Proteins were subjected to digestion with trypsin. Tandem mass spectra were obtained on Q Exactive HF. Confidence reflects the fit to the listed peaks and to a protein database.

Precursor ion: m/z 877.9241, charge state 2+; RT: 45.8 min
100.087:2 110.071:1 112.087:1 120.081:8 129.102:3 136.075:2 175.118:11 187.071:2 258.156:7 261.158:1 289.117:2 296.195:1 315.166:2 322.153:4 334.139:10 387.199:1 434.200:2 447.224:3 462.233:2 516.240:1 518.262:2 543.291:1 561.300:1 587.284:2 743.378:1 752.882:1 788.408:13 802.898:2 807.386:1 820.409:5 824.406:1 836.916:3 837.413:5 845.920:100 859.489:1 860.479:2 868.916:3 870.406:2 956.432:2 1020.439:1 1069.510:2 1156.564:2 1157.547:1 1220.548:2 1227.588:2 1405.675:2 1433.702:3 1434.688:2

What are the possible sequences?
1. DAFLASLTEAEREM[+15.9949]R (prob. 0.99)

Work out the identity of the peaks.
112.087 imm R-NH3; 120.081 imm F; 175.118 y1; 187.071 b2; 258.156 y2-CH4SO; 322.153 y2; 334.139 b3; 387.199 y3-CH4SO; 447.224 b4; 518.262 b5; 587.284 b6-H2O; 743.378 y6-CH4SO; 788.408 y14-CH4SO^2; 807.386 y6; 820.409 y14^2; 845.920 prec-CH4SO^2; 868.916 prec-H2O^2; 1020.439 y8-NH3; 1220.548 y10-NH3; 1433.702 b13

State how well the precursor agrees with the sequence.
Against the calculated m/z of 877.9225, the error is +1.8 ppm.

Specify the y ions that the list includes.
y1, y2, y6 and y14.

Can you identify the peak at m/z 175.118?
The ion y1 accounts for m/z 175.118: the last residue (R), charge 1+.

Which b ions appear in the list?
b2, b3, b4, b5 and b13.